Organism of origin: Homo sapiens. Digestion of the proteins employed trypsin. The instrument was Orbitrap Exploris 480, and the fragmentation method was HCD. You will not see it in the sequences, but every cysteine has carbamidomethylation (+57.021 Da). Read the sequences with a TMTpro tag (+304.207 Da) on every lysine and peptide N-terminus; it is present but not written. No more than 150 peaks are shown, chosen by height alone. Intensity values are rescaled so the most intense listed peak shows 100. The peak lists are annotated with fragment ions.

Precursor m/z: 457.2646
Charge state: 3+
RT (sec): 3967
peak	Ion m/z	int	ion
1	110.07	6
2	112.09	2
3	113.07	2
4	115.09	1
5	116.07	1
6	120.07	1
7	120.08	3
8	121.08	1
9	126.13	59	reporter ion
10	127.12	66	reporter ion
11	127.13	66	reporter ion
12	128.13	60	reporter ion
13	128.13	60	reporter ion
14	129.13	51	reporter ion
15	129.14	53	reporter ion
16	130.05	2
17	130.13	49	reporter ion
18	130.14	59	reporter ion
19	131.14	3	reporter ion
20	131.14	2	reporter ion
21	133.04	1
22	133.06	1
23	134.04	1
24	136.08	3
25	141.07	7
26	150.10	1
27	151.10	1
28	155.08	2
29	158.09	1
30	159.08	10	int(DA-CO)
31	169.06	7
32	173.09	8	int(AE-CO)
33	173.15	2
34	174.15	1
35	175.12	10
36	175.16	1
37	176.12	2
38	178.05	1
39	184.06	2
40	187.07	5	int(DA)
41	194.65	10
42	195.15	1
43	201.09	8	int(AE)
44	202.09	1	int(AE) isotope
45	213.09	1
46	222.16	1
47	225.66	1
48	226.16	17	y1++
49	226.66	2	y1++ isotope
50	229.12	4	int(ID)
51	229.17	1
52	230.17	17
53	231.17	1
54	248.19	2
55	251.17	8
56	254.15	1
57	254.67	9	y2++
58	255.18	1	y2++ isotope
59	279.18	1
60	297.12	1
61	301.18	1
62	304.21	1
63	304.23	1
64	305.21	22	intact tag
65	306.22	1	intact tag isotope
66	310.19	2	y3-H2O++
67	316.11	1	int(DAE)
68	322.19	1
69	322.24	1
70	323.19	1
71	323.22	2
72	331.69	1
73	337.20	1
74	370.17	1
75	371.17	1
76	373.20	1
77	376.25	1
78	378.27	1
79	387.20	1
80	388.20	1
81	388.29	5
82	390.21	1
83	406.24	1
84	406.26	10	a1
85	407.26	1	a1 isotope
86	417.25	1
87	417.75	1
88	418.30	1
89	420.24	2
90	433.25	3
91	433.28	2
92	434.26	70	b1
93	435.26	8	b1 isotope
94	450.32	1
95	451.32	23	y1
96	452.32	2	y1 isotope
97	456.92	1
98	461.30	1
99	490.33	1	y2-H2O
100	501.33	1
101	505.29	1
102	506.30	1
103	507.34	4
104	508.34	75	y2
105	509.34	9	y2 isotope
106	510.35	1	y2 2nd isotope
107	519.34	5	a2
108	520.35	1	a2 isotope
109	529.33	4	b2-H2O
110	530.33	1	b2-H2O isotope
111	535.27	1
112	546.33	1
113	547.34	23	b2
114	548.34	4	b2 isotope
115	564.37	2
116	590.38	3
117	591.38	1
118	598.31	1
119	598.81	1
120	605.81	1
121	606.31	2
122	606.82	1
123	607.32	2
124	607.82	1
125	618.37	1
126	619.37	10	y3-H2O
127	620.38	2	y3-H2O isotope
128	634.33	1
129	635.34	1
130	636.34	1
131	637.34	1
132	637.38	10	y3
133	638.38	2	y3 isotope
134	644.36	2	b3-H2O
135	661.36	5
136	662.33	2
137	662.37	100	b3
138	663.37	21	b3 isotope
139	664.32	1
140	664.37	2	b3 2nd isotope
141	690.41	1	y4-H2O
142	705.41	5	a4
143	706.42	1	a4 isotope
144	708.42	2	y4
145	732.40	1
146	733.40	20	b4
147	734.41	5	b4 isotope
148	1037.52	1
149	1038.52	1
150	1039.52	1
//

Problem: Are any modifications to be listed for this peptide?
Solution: No, there is none to report.

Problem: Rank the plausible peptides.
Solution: EIDAEGK
Match confidence: almost certain, 99%

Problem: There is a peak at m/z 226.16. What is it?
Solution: Peak m/z 226.16 -> y1++: the last residue (K), charge 2+.

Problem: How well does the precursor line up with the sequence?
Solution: Calculated m/z 457.2655 implies an error of -1.9 ppm.

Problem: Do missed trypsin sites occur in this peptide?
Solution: Zero.